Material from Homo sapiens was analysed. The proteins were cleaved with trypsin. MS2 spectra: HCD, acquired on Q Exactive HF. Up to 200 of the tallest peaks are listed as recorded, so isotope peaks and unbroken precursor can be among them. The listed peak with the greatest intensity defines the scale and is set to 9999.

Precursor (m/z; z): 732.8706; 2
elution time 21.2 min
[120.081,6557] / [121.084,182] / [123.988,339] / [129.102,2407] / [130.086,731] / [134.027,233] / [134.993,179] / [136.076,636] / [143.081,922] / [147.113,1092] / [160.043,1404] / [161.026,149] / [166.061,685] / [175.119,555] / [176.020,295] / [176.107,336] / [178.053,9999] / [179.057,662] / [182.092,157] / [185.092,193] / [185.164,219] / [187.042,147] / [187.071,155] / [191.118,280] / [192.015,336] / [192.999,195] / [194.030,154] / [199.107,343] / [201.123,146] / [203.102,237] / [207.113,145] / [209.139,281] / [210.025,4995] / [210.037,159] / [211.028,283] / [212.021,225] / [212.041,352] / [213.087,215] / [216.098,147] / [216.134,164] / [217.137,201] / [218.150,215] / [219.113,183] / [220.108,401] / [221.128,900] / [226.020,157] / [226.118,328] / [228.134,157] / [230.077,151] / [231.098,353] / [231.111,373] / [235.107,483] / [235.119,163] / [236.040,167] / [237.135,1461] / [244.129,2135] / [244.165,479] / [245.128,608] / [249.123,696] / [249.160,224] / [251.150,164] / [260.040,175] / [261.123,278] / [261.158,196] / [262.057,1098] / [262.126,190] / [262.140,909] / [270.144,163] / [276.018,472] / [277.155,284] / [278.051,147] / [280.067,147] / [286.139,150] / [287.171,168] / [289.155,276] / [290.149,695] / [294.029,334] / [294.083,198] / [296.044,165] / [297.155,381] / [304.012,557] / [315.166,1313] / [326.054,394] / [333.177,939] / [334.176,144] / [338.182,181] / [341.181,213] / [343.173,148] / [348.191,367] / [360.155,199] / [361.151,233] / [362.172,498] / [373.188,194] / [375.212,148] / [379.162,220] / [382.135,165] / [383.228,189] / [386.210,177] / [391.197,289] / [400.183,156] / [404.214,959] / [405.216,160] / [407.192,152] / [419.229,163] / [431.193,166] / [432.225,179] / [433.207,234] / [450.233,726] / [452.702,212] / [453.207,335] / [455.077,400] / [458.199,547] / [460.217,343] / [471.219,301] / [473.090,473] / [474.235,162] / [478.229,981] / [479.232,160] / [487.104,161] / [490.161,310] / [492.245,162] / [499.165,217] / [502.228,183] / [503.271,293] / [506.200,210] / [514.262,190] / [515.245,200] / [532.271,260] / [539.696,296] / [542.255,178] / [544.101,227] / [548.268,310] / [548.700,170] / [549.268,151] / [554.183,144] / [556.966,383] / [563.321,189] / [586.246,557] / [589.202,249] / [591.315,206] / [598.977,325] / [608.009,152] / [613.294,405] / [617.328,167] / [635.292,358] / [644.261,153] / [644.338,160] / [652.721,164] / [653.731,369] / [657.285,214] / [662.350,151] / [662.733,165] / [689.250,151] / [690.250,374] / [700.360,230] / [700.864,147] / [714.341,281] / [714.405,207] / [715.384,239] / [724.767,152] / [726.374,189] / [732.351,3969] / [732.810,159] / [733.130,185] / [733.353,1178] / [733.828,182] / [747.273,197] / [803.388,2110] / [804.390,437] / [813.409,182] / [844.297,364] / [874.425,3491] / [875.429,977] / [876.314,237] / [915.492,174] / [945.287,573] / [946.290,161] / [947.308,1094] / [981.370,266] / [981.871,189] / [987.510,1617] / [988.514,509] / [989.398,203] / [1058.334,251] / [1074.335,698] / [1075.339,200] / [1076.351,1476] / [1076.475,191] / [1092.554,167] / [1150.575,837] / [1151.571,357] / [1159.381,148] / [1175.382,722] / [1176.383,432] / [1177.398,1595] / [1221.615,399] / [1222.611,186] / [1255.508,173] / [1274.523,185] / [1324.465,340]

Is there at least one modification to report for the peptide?
No, none.

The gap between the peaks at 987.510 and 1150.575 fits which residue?
The peaks are 163.065 apart, matching tyrosine (Y) with residue mass 163.063.

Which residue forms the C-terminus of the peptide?
Lysine (K).

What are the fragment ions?
147.113 = y1, 262.140 = y2, 333.177 = y3, 404.214 = y4, 548.268 = y6, 635.292 = y7, 803.388 = y9, 874.425 = y10, 987.510 = y11, 1150.575 = y12, 1221.615 = y13, 244.129 = b3, 315.166 = b4, 478.229 = b5, 591.315 = b6, 662.350 = b7, 129.102 = y1-H2O, 130.086 = y1-NH3, 714.341 = y8-H2O, 226.118 = b3-H2O, 297.155 = b4-H2O, 460.217 = b5-H2O, 644.338 = b7-H2O, 216.134 = a3, 287.171 = a4, 450.233 = a5, 563.321 = a6, 216.098 = internal GSA, 228.134 = internal GVA, 334.176 = internal VAY, 348.191 = internal AYI, 391.197 = internal GVAY, 400.183 = internal PSGSA, 419.229 = internal AYIA, 471.219 = internal PSGSAA, 136.076 = immonium Y, 405.216 = y4 13C, 479.232 = b5 13C, 549.268 = y6 13C, 804.390 = y9 13C, 875.429 = y10 13C, 988.514 = y11 13C, 1151.571 = y12 13C, 1222.611 = y13 13C

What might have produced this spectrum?
SGVAYIAAPSGSAADK
How sure: 0.99
Alternative assignments: -

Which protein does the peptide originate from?
Bifunctional purine biosynthesis protein ATIC (ATIC, P31939), residues 554 to 569.

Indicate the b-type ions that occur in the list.
b3, b4, b5, b6 and b7.

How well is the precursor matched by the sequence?
We calculate m/z 732.8701, so the error is +0.7 ppm.

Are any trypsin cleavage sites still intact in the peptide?
Zero missed sites.